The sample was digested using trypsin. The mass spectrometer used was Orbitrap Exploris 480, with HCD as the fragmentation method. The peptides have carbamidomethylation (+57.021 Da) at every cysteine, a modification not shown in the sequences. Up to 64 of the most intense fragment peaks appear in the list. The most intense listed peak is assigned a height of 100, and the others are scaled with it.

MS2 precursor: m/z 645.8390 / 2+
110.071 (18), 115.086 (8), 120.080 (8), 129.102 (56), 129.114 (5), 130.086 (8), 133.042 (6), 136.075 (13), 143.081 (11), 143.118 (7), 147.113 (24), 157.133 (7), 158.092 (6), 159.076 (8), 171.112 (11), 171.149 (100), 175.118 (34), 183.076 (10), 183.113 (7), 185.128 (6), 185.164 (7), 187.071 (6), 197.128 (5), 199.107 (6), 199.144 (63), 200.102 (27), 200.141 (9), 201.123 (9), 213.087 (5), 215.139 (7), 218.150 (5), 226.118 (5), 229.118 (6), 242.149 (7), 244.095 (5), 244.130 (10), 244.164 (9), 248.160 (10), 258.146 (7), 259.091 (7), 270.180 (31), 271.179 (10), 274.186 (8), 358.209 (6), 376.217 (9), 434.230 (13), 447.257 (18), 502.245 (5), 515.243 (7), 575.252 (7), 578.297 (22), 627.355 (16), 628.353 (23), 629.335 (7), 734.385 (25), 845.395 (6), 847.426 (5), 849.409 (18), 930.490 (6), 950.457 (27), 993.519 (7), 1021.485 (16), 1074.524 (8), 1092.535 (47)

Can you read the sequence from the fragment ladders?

Charge 2+ and m/z 645.8390 put the neutral mass of the precursor at 1289.663 Da.

The y ladder begins at 19.018 (water plus a proton) and is read from the C-terminus:
y1 147.113: +128.095 = K
y2 248.160: +101.047 = T
y3 376.217: +128.057 = Q
y4 447.257: +71.040 = A
y5 578.297: +131.040 = M
y? 734.385: +156.088 = a gap that could be R, or G + V
y? 849.409: +115.024 = D
y? 950.457: +101.048 = T
y? 1021.485: +71.028 = A
y? 1092.535: +71.050 = A
Mass difference, last y ion to MH+: 198.14 = possibly V + V

b series, read from the N-terminus, starting from a proton (1.007):
b2 199.144: +198.137 = possibly V + V
b3 270.180: +71.036 = A

From these steps alone: [gap 198.137]AATD[gap 156.088]MAQTK.

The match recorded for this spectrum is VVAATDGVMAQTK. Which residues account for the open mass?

198.137: VV, 198.137 by calculation
156.088: GV, 156.090 by calculation
Peptide mass: 1289.665 Da (calculated).

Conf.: 0.99
Labelled peaks:
ion	m/z
y1	147.113
y2	248.160
y3	376.217
y4	447.257
y5	578.297
y7	734.385
y8	849.409
y9	950.457
y10	1021.485
y11	1092.535
b2	199.144
b3	270.180
y1-H2O	129.102
y1-NH3	130.086
y3-H2O	358.209
y10-H2O²⁺	502.245
y11-H2O	1074.524
a2	171.149
int AA-CO	115.086
int AA	143.081
int VA-CO	143.118
int VA	171.112
int AQ	200.102
int AAT-H2O	226.118
int VAA	242.149
int AAT	244.130